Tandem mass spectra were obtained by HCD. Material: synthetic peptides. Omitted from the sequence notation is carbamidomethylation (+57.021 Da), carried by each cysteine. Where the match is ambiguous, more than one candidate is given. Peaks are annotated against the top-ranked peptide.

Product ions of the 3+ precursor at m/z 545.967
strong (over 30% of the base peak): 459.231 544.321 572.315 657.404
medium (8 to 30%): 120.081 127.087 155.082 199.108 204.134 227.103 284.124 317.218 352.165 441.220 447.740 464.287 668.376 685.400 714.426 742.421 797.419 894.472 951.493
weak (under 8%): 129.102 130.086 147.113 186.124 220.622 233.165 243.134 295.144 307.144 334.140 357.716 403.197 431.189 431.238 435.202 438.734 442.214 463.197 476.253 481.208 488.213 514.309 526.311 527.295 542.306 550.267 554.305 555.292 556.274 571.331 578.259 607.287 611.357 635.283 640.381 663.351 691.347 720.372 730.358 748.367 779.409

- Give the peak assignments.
  120.08 immonium F, 127.09 int GP-CO, 129.10 y1-H2O, 130.09 y1-NH3, 147.11 y1, 155.08 int GP, 186.12 y2-H2O, 199.11 int PE-CO, 204.13 y2, 227.10 int PE, 284.12 int GPE, 295.14 int FF, 317.22 y3, 334.14 int EGF, 352.17 int GFF, 431.19 int PEGF, 431.24 a5, 438.73 y8-H2O++, 441.22 b5-H2O, 447.74 y8++, 459.23 b5, 464.29 y4, 476.25 y9++, 481.21 int EGFF, 544.32 a6, 554.31 b6-H2O, 555.29 b6-NH3, 572.32 b6, 578.26 int PEGFF, 611.36 y5, 657.40 a7, 668.38 y6, 685.40 b7, 691.35 int PEGFFL, 714.43 a8, 742.42 b8, 779.41 y7-H2O, 797.42 y7, 894.47 y8, 951.49 y9

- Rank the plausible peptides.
    RGASSLLGPEGFFLGK [0.99]